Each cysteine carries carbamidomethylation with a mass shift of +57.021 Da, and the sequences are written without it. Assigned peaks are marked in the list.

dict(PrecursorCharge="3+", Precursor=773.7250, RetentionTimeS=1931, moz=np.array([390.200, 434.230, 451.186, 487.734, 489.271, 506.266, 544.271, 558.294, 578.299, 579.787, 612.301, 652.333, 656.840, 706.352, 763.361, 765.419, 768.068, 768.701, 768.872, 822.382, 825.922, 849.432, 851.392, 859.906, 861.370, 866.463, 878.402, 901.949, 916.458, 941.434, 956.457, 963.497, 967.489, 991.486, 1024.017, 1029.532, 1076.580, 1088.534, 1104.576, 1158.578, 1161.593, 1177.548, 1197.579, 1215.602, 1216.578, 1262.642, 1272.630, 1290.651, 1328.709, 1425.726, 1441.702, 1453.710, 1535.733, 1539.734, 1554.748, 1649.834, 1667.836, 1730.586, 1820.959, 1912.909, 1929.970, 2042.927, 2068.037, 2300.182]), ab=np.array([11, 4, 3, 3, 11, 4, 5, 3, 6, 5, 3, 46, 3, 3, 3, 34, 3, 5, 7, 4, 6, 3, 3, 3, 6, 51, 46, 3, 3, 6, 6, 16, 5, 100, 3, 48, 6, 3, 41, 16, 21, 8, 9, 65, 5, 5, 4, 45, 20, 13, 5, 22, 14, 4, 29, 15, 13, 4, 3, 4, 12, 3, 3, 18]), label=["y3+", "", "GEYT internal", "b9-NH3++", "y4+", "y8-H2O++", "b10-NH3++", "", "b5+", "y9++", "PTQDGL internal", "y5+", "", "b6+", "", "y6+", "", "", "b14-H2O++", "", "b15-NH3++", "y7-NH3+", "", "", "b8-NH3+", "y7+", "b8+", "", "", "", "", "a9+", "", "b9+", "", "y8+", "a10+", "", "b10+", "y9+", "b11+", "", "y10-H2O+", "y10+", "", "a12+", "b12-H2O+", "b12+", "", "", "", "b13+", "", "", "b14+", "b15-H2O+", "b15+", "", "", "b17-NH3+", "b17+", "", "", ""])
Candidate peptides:
- LHEPTQDGLLGEYTLYVDQK, probability 99%
Elemental formula: C104H159N25O35 | Theoretical neutral mass: 2318.1430 Da | Share of listed intensity explained: 82% | Cleavages seen: 12 of 19 | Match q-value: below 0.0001 | Measured neutral mass: 2318.153 Da | Residues whose order the peaks leave open: L1-T5, D7-G8, D18-K20

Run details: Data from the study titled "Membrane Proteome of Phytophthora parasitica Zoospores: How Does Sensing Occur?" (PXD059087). Source species: Phytophthora nicotianae. The sample: material: zoospore flagella membrane fraction; time: zoospore stage; medium: V8 liquid medium, then 2% water agar for 7 days, zoospores released in water; extract: membrane-enriched (Mem-PER), SDS-PAGE gel band in-gel tryptic digest. Enzyme used for proteolysis: trypsin. Instrument | timsTOF Pro.